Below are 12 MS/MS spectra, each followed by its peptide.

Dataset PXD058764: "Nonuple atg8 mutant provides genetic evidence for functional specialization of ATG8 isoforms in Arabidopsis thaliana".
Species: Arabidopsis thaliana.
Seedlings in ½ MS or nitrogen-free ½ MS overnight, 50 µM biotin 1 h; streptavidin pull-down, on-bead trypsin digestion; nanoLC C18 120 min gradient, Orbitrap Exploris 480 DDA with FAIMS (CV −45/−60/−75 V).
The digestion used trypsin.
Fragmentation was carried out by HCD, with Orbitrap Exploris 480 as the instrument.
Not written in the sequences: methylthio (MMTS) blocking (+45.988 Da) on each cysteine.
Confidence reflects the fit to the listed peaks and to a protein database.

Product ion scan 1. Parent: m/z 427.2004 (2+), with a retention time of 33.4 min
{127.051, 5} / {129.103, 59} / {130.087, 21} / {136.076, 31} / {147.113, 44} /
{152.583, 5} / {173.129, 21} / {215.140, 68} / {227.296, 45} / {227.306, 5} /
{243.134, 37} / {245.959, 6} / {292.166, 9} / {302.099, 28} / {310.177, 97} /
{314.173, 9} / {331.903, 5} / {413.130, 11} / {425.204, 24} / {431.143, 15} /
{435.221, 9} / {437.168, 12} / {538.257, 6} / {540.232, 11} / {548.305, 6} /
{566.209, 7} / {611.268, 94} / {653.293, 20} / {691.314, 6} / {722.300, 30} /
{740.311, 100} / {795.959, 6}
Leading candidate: IEADDYK (prob. 99%)
Annotation:
{127.051, 5} [unknown] / {129.103, 59} [y1-H2O] / {130.087, 21} [y1-NH3] / {136.076, 31} [imm Y] / {147.113, 44} [y1] /
{152.583, 5} [unknown] / {173.129, 21} [unknown] / {215.140, 68} [a2] / {227.296, 45} [unknown] / {227.306, 5} [unknown] /
{243.134, 37} [b2] / {245.959, 6} [unknown] / {292.166, 9} [y2-H2O] / {302.099, 28} [int. ADD] / {310.177, 97} [y2] /
{314.173, 9} [b3] / {331.903, 5} [unknown] / {413.130, 11} [unknown] / {425.204, 24} [y3] / {431.143, 15} [int. EADD] /
{435.221, 9} [unknown] / {437.168, 12} [unknown] / {538.257, 6} [unknown] / {540.232, 11} [y4] / {548.305, 6} [unknown] /
{566.209, 7} [unknown] / {611.268, 94} [y5] / {653.293, 20} [unknown] / {691.314, 6} [unknown] / {722.300, 30} [y6-H2O] /
{740.311, 100} [y6] / {795.959, 6} [unknown]

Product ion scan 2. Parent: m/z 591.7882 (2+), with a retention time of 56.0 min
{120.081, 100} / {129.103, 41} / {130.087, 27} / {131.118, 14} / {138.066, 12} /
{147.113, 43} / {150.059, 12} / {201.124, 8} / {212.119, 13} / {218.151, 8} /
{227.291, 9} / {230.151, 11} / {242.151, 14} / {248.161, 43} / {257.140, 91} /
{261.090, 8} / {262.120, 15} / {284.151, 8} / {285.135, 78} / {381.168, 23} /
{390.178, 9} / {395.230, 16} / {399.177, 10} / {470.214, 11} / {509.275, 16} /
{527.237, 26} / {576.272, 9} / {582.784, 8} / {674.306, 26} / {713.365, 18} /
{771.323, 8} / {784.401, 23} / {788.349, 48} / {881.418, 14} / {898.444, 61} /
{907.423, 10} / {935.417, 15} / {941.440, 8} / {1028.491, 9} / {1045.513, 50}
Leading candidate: HFNAGFNFTK (prob. 99%)
Annotation:
{120.081, 100} [imm F] / {129.103, 41} [y1-H2O] / {130.087, 27} [y1-NH3] / {131.118, 14} [unknown] / {138.066, 12} [unknown] /
{147.113, 43} [y1] / {150.059, 12} [unknown] / {201.124, 8} [unknown] / {212.119, 13} [unknown] / {218.151, 8} [unknown] /
{227.291, 9} [unknown] / {230.151, 11} [y2-H2O] / {242.151, 14} [unknown] / {248.161, 43} [y2] / {257.140, 91} [a2] /
{261.090, 8} [unknown] / {262.120, 15} [int. FN] / {284.151, 8} [unknown] / {285.135, 78} [b2] / {381.168, 23} [b3-H2O] /
{390.178, 9} [int. FNAG] / {395.230, 16} [y3] / {399.177, 10} [b3] / {470.214, 11} [b4] / {509.275, 16} [y4] /
{527.237, 26} [b5] / {576.272, 9} [unknown] / {582.784, 8} [prec-H2O²⁺] / {674.306, 26} [b6] / {713.365, 18} [y6] /
{771.323, 8} [b7-NH3] / {784.401, 23} [y7] / {788.349, 48} [b7] / {881.418, 14} [y8-NH3] / {898.444, 61} [y8] /
{907.423, 10} [a8] / {935.417, 15} [b8] / {941.440, 8} [unknown] / {1028.491, 9} [y9-NH3] / {1045.513, 50} [y9]

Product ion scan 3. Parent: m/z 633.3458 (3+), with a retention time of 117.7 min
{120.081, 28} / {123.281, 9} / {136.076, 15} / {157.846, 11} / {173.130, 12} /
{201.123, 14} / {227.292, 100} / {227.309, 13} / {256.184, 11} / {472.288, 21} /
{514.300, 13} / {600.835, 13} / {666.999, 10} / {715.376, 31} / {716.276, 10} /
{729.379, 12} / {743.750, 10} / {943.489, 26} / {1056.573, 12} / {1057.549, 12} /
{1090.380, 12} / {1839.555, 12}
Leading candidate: LSSAEQLILDLSNPELR (prob. 90%)
Annotation:
{120.081, 28} [unknown] / {123.281, 9} [unknown] / {136.076, 15} [unknown] / {157.846, 11} [unknown] / {173.130, 12} [a2] /
{201.123, 14} [b2] / {227.292, 100} [unknown] / {227.309, 13} [unknown] / {256.184, 11} [unknown] / {472.288, 21} [unknown] /
{514.300, 13} [y4] / {600.835, 13} [unknown] / {666.999, 10} [unknown] / {715.376, 31} [y6] / {716.276, 10} [unknown] /
{729.379, 12} [b7] / {743.750, 10} [unknown] / {943.489, 26} [y8] / {1056.573, 12} [y9] / {1057.549, 12} [unknown] /
{1090.380, 12} [unknown] / {1839.555, 12} [unknown]

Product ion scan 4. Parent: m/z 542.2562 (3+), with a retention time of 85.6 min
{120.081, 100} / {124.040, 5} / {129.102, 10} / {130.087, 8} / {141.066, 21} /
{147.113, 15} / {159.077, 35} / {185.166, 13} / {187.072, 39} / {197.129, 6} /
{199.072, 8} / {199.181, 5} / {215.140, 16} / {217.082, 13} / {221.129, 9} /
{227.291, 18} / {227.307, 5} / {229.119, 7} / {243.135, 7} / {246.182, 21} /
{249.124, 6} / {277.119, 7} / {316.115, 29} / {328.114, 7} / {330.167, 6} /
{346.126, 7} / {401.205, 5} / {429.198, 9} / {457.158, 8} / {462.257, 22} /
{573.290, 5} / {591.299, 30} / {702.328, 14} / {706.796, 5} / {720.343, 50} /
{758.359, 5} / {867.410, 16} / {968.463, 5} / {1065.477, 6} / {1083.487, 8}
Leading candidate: GEEILDTFEESEVK (prob. 99%)
Annotation:
{120.081, 100} [imm F] / {124.040, 5} [unknown] / {129.102, 10} [y1-H2O] / {130.087, 8} [y1-NH3] / {141.066, 21} [unknown] /
{147.113, 15} [y1] / {159.077, 35} [a2] / {185.166, 13} [unknown] / {187.072, 39} [b2] / {197.129, 6} [unknown] /
{199.072, 8} [int. DT-H2O] / {199.181, 5} [unknown] / {215.140, 16} [int. EI-CO] / {217.082, 13} [int. DT] / {221.129, 9} [int. TF-CO] /
{227.291, 18} [unknown] / {227.307, 5} [unknown] / {229.119, 7} [int. LD] / {243.135, 7} [int. EI] / {246.182, 21} [y2] /
{249.124, 6} [int. TF] / {277.119, 7} [int. FE] / {316.115, 29} [b3] / {328.114, 7} [int. EES-H2O] / {330.167, 6} [int. LDT] /
{346.126, 7} [int. EES] / {401.205, 5} [a4] / {429.198, 9} [b4] / {457.158, 8} [unknown] / {462.257, 22} [y4] /
{573.290, 5} [y5-H2O] / {591.299, 30} [y5] / {702.328, 14} [y6-H2O] / {706.796, 5} [unknown] / {720.343, 50} [y6] /
{758.359, 5} [b7] / {867.410, 16} [y7] / {968.463, 5} [y8] / {1065.477, 6} [y9-H2O] / {1083.487, 8} [y9]

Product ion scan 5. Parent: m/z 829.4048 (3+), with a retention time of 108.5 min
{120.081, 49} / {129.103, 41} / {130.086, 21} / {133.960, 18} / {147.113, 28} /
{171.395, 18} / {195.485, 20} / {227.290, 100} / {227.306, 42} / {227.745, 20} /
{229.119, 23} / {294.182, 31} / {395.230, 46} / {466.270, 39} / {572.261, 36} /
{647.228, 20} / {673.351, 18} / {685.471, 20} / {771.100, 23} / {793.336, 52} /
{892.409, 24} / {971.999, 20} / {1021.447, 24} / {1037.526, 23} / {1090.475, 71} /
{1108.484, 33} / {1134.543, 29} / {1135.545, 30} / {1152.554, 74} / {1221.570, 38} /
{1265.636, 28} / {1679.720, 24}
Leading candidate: SKADDEFVESLLDTNQDLATFK (prob. 99%)
Annotation:
{120.081, 49} [imm F] / {129.103, 41} [y1-H2O] / {130.086, 21} [y1-NH3] / {133.960, 18} [unknown] / {147.113, 28} [y1] /
{171.395, 18} [unknown] / {195.485, 20} [unknown] / {227.290, 100} [unknown] / {227.306, 42} [unknown] / {227.745, 20} [unknown] /
{229.119, 23} [int. VE] / {294.182, 31} [y2] / {395.230, 46} [y3] / {466.270, 39} [y4] / {572.261, 36} [unknown] /
{647.228, 20} [unknown] / {673.351, 18} [unknown] / {685.471, 20} [unknown] / {771.100, 23} [unknown] / {793.336, 52} [b7] /
{892.409, 24} [b8] / {971.999, 20} [unknown] / {1021.447, 24} [b9] / {1037.526, 23} [y9] / {1090.475, 71} [b10-H2O] /
{1108.484, 33} [b10] / {1134.543, 29} [y10-H2O] / {1135.545, 30} [y10-NH3] / {1152.554, 74} [y10] / {1221.570, 38} [b11] /
{1265.636, 28} [y11] / {1679.720, 24} [unknown]

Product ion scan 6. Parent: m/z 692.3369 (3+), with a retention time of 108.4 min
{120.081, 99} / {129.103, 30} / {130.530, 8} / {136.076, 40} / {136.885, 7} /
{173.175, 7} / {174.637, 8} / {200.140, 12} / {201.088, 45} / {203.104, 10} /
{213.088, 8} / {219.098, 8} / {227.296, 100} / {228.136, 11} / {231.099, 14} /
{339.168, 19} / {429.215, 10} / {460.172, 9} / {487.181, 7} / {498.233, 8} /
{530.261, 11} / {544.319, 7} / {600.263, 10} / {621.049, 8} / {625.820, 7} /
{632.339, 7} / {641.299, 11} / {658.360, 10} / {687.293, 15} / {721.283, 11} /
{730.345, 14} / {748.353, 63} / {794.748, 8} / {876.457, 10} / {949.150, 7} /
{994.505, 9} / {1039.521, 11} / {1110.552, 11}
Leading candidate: QVQCISFIAYKPPSFTEA (prob. 90%)
Annotation:
{120.081, 99} [imm F] / {129.103, 30} [unknown] / {130.530, 8} [unknown] / {136.076, 40} [imm Y] / {136.885, 7} [unknown] /
{173.175, 7} [unknown] / {174.637, 8} [unknown] / {200.140, 12} [a2] / {201.088, 45} [y2-H2O] / {203.104, 10} [int. TE-CO] /
{213.088, 8} [int. TE-H2O] / {219.098, 8} [y2] / {227.296, 100} [unknown] / {228.136, 11} [b2] / {231.099, 14} [int. TE] /
{339.168, 19} [b3-NH3] / {429.215, 10} [int. PPSF] / {460.172, 9} [unknown] / {487.181, 7} [b4-H2O] / {498.233, 8} [unknown] /
{530.261, 11} [int. PPSFT] / {544.319, 7} [unknown] / {600.263, 10} [b5-H2O] / {621.049, 8} [unknown] / {625.820, 7} [unknown] /
{632.339, 7} [unknown] / {641.299, 11} [unknown] / {658.360, 10} [unknown] / {687.293, 15} [b6-H2O] / {721.283, 11} [unknown] /
{730.345, 14} [y7-H2O] / {748.353, 63} [y7] / {794.748, 8} [unknown] / {876.457, 10} [y8] / {949.150, 7} [unknown] /
{994.505, 9} [unknown] / {1039.521, 11} [y9] / {1110.552, 11} [y10]

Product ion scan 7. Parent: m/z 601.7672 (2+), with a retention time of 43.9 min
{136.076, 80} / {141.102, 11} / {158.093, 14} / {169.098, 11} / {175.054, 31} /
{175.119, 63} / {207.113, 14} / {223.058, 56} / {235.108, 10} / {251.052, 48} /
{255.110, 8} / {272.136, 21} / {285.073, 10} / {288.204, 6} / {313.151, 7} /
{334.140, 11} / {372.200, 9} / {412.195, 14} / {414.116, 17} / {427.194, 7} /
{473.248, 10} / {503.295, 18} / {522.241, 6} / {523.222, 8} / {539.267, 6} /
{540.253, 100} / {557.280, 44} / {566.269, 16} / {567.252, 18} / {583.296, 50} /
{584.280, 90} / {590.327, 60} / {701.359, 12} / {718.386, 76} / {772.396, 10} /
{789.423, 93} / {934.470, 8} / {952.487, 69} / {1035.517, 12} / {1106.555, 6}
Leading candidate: TCYAQSSQIR (prob. 99%)
Annotation:
{136.076, 80} [imm Y] / {141.102, 11} [unknown] / {158.093, 14} [y1-NH3] / {169.098, 11} [unknown] / {175.054, 31} [unknown] /
{175.119, 63} [y1] / {207.113, 14} [int. YA-CO] / {223.058, 56} [a2] / {235.108, 10} [int. YA] / {251.052, 48} [b2] /
{255.110, 8} [unknown] / {272.136, 21} [unknown] / {285.073, 10} [unknown] / {288.204, 6} [y2] / {313.151, 7} [unknown] /
{334.140, 11} [unknown] / {372.200, 9} [unknown] / {412.195, 14} [unknown] / {414.116, 17} [b3] / {427.194, 7} [unknown] /
{473.248, 10} [unknown] / {503.295, 18} [y4] / {522.241, 6} [unknown] / {523.222, 8} [unknown] / {539.267, 6} [unknown] /
{540.253, 100} [unknown] / {557.280, 44} [unknown] / {566.269, 16} [unknown] / {567.252, 18} [unknown] / {583.296, 50} [unknown] /
{584.280, 90} [unknown] / {590.327, 60} [y5] / {701.359, 12} [y6-NH3] / {718.386, 76} [y6] / {772.396, 10} [y7-NH3] /
{789.423, 93} [y7] / {934.470, 8} [y8-H2O] / {952.487, 69} [y8] / {1035.517, 12} [unknown] / {1106.555, 6} [unknown]

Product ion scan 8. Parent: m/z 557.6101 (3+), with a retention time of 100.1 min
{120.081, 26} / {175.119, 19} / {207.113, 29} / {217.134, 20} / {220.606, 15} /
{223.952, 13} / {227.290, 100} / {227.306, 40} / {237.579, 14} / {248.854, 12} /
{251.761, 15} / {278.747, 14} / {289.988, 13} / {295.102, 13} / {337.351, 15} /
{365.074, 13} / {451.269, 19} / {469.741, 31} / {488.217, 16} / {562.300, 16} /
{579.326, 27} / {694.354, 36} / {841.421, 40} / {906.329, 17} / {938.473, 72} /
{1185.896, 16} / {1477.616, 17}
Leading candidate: SFQDGVVPFDQYLR (prob. 90%)
Annotation:
{120.081, 26} [imm F] / {175.119, 19} [y1] / {207.113, 29} [a2] / {217.134, 20} [unknown] / {220.606, 15} [unknown] /
{223.952, 13} [unknown] / {227.290, 100} [unknown] / {227.306, 40} [unknown] / {237.579, 14} [unknown] / {248.854, 12} [unknown] /
{251.761, 15} [unknown] / {278.747, 14} [unknown] / {289.988, 13} [unknown] / {295.102, 13} [unknown] / {337.351, 15} [unknown] /
{365.074, 13} [unknown] / {451.269, 19} [y3] / {469.741, 31} [y7²⁺] / {488.217, 16} [int. PFDQ] / {562.300, 16} [y4-NH3] /
{579.326, 27} [y4] / {694.354, 36} [y5] / {841.421, 40} [y6] / {906.329, 17} [unknown] / {938.473, 72} [y7] /
{1185.896, 16} [unknown] / {1477.616, 17} [unknown]

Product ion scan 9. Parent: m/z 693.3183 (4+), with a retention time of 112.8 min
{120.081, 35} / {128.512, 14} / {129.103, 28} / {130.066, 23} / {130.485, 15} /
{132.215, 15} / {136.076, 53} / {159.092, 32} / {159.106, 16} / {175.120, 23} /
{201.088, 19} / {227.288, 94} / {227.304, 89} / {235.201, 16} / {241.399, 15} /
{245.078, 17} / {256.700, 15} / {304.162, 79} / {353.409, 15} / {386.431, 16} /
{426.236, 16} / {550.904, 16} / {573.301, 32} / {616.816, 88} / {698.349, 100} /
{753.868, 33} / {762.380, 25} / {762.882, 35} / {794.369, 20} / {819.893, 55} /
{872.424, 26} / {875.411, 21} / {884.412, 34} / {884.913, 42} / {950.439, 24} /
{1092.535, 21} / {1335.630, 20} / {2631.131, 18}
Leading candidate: WSQIIDEMEDQYSAVISAERDER (prob. 90%)
Annotation:
{120.081, 35} [unknown] / {128.512, 14} [unknown] / {129.103, 28} [unknown] / {130.066, 23} [unknown] / {130.485, 15} [unknown] /
{132.215, 15} [unknown] / {136.076, 53} [imm Y] / {159.092, 32} [imm W] / {159.106, 16} [unknown] / {175.120, 23} [y1] /
{201.088, 19} [int. AE] / {227.288, 94} [unknown] / {227.304, 89} [unknown] / {235.201, 16} [unknown] / {241.399, 15} [unknown] /
{245.078, 17} [int. DE] / {256.700, 15} [unknown] / {304.162, 79} [y2] / {353.409, 15} [unknown] / {386.431, 16} [unknown] /
{426.236, 16} [unknown] / {550.904, 16} [unknown] / {573.301, 32} [y10²⁺] / {616.816, 88} [y11²⁺] / {698.349, 100} [y12²⁺] /
{753.868, 33} [y13-NH3²⁺] / {762.380, 25} [y13²⁺] / {762.882, 35} [y13²⁺ M+1] / {794.369, 20} [unknown] / {819.893, 55} [y14²⁺] /
{872.424, 26} [b7] / {875.411, 21} [y15-H2O²⁺] / {884.412, 34} [y15²⁺] / {884.913, 42} [y15²⁺ M+1] / {950.439, 24} [unknown] /
{1092.535, 21} [unknown] / {1335.630, 20} [unknown] / {2631.131, 18} [unknown]

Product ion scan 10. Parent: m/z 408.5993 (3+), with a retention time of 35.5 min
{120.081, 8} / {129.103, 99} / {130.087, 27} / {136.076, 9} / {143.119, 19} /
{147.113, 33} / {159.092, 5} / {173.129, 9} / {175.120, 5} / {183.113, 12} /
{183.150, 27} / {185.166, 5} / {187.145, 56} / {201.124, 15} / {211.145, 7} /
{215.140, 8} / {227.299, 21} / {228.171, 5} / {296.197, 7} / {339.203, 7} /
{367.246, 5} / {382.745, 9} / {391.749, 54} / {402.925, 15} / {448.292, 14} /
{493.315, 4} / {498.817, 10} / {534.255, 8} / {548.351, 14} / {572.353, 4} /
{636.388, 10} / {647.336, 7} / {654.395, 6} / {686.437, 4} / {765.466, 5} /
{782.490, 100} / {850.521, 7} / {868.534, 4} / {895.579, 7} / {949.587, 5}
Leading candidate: KVTLPIRPATK (prob. 99%)
Annotation:
{120.081, 8} [unknown] / {129.103, 99} [y1-H2O] / {130.087, 27} [y1-NH3] / {136.076, 9} [unknown] / {143.119, 19} [unknown] /
{147.113, 33} [y1] / {159.092, 5} [unknown] / {173.129, 9} [int. VT-CO] / {175.120, 5} [unknown] / {183.113, 12} [int. VT-H2O] /
{183.150, 27} [unknown] / {185.166, 5} [unknown] / {187.145, 56} [int. TL-CO] / {201.124, 15} [int. VT] / {211.145, 7} [b2-NH3] /
{215.140, 8} [int. TL] / {227.299, 21} [unknown] / {228.171, 5} [b2] / {296.197, 7} [unknown] / {339.203, 7} [unknown] /
{367.246, 5} [int. PIR] / {382.745, 9} [y7-H2O²⁺] / {391.749, 54} [y7²⁺] / {402.925, 15} [prec-NH3³⁺] / {448.292, 14} [y8²⁺] /
{493.315, 4} [unknown] / {498.817, 10} [y9²⁺] / {534.255, 8} [unknown] / {548.351, 14} [y10²⁺] / {572.353, 4} [y5] /
{636.388, 10} [int. PIRPAT] / {647.336, 7} [unknown] / {654.395, 6} [unknown] / {686.437, 4} [unknown] / {765.466, 5} [y7-NH3] /
{782.490, 100} [y7] / {850.521, 7} [unknown] / {868.534, 4} [unknown] / {895.579, 7} [y8] / {949.587, 5} [unknown]

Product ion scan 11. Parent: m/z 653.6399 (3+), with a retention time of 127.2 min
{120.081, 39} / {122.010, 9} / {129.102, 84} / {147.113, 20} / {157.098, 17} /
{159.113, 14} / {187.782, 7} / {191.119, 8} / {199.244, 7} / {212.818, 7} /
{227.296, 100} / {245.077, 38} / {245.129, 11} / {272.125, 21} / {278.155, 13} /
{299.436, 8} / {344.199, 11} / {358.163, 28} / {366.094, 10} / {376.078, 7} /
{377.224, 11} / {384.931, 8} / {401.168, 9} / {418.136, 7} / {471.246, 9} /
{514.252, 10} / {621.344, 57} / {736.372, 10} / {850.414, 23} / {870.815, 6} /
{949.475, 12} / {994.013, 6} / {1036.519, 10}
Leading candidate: GVDEIICFSVNDPFVMK (prob. 99%)
Annotation:
{120.081, 39} [imm F] / {122.010, 9} [unknown] / {129.102, 84} [a2] / {147.113, 20} [y1] / {157.098, 17} [b2] /
{159.113, 14} [unknown] / {187.782, 7} [unknown] / {191.119, 8} [unknown] / {199.244, 7} [unknown] / {212.818, 7} [unknown] /
{227.296, 100} [unknown] / {245.077, 38} [int. DE] / {245.129, 11} [int. PF] / {272.125, 21} [b3] / {278.155, 13} [y2] /
{299.436, 8} [unknown] / {344.199, 11} [int. PFV] / {358.163, 28} [int. DEI] / {366.094, 10} [unknown] / {376.078, 7} [unknown] /
{377.224, 11} [y3] / {384.931, 8} [unknown] / {401.168, 9} [b4] / {418.136, 7} [unknown] / {471.246, 9} [int. DEII] /
{514.252, 10} [b5] / {621.344, 57} [y5] / {736.372, 10} [y6] / {850.414, 23} [y7] / {870.815, 6} [unknown] /
{949.475, 12} [y8] / {994.013, 6} [unknown] / {1036.519, 10} [y9]

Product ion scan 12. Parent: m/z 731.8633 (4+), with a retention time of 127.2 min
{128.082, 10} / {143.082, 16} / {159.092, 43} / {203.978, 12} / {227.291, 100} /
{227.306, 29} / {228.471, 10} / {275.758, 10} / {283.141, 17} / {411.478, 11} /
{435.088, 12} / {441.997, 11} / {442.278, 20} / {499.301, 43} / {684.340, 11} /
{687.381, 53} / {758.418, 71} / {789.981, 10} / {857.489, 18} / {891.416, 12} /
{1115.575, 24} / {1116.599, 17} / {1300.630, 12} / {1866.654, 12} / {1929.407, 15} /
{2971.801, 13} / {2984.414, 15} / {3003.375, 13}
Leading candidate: AASAAGTIM(+15.99)TLSSWATSSVEEVASTGPGIR (prob. 90%)
Annotation:
{128.082, 10} [unknown] / {143.082, 16} [b2] / {159.092, 43} [imm W] / {203.978, 12} [unknown] / {227.291, 100} [unknown] /
{227.306, 29} [unknown] / {228.471, 10} [unknown] / {275.758, 10} [unknown] / {283.141, 17} [b4-H2O] / {411.478, 11} [unknown] /
{435.088, 12} [unknown] / {441.997, 11} [unknown] / {442.278, 20} [y4] / {499.301, 43} [y5] / {684.340, 11} [unknown] /
{687.381, 53} [y7] / {758.418, 71} [y8] / {789.981, 10} [unknown] / {857.489, 18} [y9] / {891.416, 12} [unknown] /
{1115.575, 24} [y11] / {1116.599, 17} [unknown] / {1300.630, 12} [unknown] / {1866.654, 12} [unknown] / {1929.407, 15} [unknown] /
{2971.801, 13} [unknown] / {2984.414, 15} [unknown] / {3003.375, 13} [unknown]